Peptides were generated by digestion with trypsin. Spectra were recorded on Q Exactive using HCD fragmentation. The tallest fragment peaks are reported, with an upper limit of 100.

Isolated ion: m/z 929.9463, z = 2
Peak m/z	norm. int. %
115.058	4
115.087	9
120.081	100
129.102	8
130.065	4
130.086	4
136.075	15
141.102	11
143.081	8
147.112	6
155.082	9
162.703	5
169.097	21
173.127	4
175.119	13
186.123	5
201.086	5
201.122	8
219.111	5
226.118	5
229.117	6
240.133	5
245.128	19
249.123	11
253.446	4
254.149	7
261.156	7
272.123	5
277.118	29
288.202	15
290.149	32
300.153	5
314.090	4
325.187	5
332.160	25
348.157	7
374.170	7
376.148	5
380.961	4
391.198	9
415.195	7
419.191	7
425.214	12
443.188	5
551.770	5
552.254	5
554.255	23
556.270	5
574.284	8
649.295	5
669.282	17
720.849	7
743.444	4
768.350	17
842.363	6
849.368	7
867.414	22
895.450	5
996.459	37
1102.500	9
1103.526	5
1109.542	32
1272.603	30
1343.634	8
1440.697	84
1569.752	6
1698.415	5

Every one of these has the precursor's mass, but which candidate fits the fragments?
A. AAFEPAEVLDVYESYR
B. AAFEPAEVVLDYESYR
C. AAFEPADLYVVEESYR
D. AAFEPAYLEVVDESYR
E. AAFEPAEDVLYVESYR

Option D, AAFEPAYLEVVDESYR.

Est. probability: 0.99
Peak annotations: {"120.08": "imm F", "1440.70": "y12", "996.46": "y8", "1109.54": "y9", "290.15": "b3", "1272.60": "y10", "277.12": "internal-FE", "332.16": "internal-PAY", "554.26": "y4", "867.41": "y7", "169.10": "internal-PA", "768.35": "y6", "669.28": "y5", "136.08": "imm Y", "175.12": "y1", "425.21": "y3", "141.10": "internal-PA-CO", "249.12": "internal-FE-CO", "115.09": "a2", "391.20": "a4", "574.28": "internal-PAYLE", "143.08": "b2", "1343.63": "y11", "201.12": "internal-EV-CO", "419.19": "b4", "374.17": "internal-FEP", "348.16": "internal-AFE", "720.85": "y12++", "229.12": "internal-EV", "219.11": "internal-AF"}